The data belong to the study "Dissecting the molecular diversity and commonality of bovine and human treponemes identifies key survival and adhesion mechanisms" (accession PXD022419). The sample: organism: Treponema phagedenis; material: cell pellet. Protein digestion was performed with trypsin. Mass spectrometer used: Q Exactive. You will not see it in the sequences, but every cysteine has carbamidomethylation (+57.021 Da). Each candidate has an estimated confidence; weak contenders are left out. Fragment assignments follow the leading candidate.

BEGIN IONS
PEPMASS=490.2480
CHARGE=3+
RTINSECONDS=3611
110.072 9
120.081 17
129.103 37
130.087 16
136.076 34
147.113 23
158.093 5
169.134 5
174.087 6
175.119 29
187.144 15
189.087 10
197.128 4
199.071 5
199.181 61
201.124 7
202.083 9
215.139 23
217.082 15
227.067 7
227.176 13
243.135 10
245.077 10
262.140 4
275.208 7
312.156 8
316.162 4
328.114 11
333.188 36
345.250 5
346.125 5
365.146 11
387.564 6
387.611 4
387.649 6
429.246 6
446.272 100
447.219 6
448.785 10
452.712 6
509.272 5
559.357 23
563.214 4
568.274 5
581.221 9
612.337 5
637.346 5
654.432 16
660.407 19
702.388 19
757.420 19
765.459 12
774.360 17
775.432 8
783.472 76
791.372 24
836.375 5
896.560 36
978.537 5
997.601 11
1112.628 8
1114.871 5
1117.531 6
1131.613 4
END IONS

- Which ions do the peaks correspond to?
  136.076	imm Y
158.093	y1-NH3
174.087	a2
175.119	y1
202.083	b2
316.162	y3-NH3
333.188	y3
365.146	b3
429.246	y4-NH3
446.272	y4
559.357	y5
563.214	b5-H2O
581.221	b5
660.407	y6
757.420	y7-H2O
775.432	y7

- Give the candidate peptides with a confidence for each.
    NSYTDIDTILSAR (0.99)

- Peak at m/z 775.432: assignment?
  The ion y7 gives the peak at m/z 775.432; it corresponds to the last 7 residues (DTILSAR), charge 1+.